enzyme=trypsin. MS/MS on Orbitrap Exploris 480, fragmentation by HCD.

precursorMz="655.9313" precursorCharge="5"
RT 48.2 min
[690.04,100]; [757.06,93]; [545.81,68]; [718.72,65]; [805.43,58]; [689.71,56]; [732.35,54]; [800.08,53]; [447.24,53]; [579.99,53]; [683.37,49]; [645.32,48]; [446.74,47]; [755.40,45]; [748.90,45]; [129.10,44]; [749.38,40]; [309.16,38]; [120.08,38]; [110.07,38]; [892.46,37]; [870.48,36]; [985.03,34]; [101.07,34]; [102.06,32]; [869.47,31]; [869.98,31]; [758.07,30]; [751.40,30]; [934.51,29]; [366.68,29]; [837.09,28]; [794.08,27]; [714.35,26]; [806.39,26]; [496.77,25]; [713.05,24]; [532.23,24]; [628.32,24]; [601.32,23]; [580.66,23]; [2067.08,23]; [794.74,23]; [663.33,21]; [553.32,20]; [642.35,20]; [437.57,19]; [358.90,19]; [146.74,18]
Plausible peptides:
1. EPHWLSQEDSVTEKLMFQVVHAMHLAGR: 90%
Formula: C145H223N41O42S2; Bonds covered: 13 of 27; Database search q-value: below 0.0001; Protein match: 4Fe-4S dicluster domain-containing protein (C3Y92_00575, A0A4V0YQC4); Location: 235-262; Residues whose order the peaks leave open: E1-L5, S6-Q7, V11-E13, F17-Q18, A22-M23, H24-R28
What each peak is: 553.32 = y5, 755.40 = y7, 892.46 = y8, 446.74 = y8²⁺, 545.81 = y10²⁺, 683.37 = y12²⁺, 748.90 = y13²⁺, 805.43 = y14²⁺, 869.47 = y15²⁺, 579.99 = y15³⁺, 2067.08 = y18, 689.71 = y18³⁺, 718.72 = y19³⁺, 757.06 = y20³⁺, 800.08 = y21³⁺, 663.33 = b5, 601.32 = y11-NH3²⁺, 532.23 = b4-H2O, 645.32 = b5-H2O, 732.35 = b6-H2O, 366.68 = b6-H2O²⁺, 102.06 = a1, 101.07 = imm(Q), 110.07 = imm(H), 120.08 = imm(F), 447.24 = y8²⁺ M+1, 690.04 = y18³⁺ M+1